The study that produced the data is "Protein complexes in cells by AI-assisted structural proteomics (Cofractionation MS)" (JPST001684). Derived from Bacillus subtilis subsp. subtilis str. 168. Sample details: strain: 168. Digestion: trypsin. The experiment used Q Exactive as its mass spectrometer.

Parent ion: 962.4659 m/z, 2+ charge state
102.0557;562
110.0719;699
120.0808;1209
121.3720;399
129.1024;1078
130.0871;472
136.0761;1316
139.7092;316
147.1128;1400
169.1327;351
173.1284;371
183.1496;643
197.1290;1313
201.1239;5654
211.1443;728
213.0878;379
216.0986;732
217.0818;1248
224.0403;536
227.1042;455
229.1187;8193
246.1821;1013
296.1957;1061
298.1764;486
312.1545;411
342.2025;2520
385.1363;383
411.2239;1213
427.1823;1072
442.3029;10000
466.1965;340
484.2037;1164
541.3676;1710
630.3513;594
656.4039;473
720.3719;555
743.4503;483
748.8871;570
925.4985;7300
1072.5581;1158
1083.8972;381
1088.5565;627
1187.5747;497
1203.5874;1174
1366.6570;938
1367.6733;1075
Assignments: none
Peptide candidates: unassigned